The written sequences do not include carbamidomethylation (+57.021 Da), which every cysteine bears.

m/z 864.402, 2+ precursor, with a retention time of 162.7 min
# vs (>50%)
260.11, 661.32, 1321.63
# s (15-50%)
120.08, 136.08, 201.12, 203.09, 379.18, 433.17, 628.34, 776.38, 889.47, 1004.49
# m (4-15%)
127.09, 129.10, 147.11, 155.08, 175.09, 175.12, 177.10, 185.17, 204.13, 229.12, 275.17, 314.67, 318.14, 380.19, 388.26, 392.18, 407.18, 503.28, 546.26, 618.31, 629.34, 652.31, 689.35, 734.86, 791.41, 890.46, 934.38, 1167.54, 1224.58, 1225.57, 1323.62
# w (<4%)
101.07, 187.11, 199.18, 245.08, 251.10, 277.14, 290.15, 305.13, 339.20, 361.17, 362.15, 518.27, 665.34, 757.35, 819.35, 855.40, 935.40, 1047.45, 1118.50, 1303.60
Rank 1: AMGFPGYDLSADDIAGK
Chance of being right: 99%
PTMs: none
Chemical formula: C76H114N18O26S
Calculated mass: 1726.7872 Da
Matched intensity: 79%
From protein: Pogo transposable element with KRAB domain (POGK, Q9P215)
Location: 173-189
Measured neutral mass: 1726.789 Da
Order taken from the database: A1-M2, G6-Y7
Ions assigned: imm(F) 120.08, internal-PG-CO 127.09, y1-H2O 129.10, imm(Y) 136.08, y1 147.11, internal-PG 155.08, a2 175.09, y2-NH3 187.11, internal-LS 201.12, b2 203.09, y2 204.13, internal-DL 229.12, b3 260.11, y3 275.17, internal-PGY 318.14, a4 379.18, y4 388.26, internal-YDL 392.18, b4 407.18, internal-PGYD 433.17, y5 503.28, internal-PGYDL 546.26, y6 618.31, y13-H2O(2+) 652.31, y13(2+) 661.32, y7 689.35, y14(2+) 734.86, y8 776.38, precursor-H2O(2+) 855.40, y9 889.47, y10 1004.49, y12 1224.58, y13 1321.63

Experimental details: Organism of origin: Homo sapiens. Recorded for this sample: material: colorectal tissue, microdissected cells (FFPE); clinical group: adenoma. Fragment ions were generated by HCD.